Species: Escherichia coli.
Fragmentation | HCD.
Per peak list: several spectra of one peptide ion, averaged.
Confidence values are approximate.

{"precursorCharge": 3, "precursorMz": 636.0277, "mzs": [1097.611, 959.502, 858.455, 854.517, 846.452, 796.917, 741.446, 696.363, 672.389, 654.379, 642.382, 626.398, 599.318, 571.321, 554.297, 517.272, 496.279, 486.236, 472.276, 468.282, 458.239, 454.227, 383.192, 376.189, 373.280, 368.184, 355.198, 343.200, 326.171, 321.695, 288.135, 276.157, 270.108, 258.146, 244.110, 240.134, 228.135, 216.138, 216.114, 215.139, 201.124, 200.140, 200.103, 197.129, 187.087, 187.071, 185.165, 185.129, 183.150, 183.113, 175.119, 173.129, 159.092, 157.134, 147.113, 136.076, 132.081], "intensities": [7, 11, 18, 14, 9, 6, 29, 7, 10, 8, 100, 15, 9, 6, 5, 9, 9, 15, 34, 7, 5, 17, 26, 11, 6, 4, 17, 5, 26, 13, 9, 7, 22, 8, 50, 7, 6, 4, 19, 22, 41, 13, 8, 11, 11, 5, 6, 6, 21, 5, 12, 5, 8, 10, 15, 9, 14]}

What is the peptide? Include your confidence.
  GWLEIPIDQLVPGDIIK	confident, 99%

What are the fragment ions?
y1 147.113; immonium W 159.092; a2 216.114; b2 244.110; internal PGD 270.108; y6++ 321.695; internal PID 326.171; y3 373.280; internal PGDI 383.192; internal PIDQ 454.227; a4 458.239; b4 486.236; internal PGDII 496.279; a5 571.321; b5 599.318; y6 642.382; y12++ 654.379; b6 696.363; y7 741.446; y8 854.517; y10 1097.611

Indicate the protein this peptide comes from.
Magnesium-transporting ATPase, P-type 1 (mgtA, P0ABB8), residues 170 to 186.